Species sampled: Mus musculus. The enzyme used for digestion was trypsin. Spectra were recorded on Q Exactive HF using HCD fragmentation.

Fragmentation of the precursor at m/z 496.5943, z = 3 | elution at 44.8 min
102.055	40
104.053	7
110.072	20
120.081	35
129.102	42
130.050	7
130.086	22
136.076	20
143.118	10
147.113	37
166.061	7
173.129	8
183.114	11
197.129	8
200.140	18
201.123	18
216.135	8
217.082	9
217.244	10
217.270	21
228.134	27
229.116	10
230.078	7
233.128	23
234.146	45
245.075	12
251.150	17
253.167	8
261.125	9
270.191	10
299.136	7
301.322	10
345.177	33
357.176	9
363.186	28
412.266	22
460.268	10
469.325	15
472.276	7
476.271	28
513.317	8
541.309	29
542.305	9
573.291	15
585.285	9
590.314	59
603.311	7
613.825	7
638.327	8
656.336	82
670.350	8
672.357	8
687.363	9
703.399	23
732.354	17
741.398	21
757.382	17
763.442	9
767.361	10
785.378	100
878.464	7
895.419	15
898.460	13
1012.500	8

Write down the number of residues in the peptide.
Number of residues: 13.

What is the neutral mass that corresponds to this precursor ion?
Applying (m/z − 1.00728) × 3 yields 1486.761 Da.

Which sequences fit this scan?
LRAAEDELNIESK
Confidence: very strong, 99%

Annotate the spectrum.
b7 = 785.378, b6 = 656.336, y5 = 590.314, y2 = 234.146, y1-H2O = 129.102, imm E = 102.055, y1 = 147.113, y3-H2O = 345.177, b5 = 541.309, y3 = 363.186, y4 = 476.271, internal LN = 228.134, y6 = 703.399, b4 = 412.266, y1-NH3 = 130.086, internal LN-CO = 200.140, a7 = 757.382, y5-NH3 = 573.291, b8 = 898.460, internal ED = 245.075, b7-H2O = 767.361, b2 = 270.191, internal ELN = 357.176, internal ES = 217.082, a5 = 513.317, b9 = 1012.500, b2-NH3 = 253.167, y2-H2O = 216.135, b6-H2O = 638.327

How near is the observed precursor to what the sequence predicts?
Expected m/z 496.5949; deviation -1.1 ppm.

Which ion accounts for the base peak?
m/z 785.378 is assigned as b7, that is, the first 7 residues (LRAAEDE), charge 1+.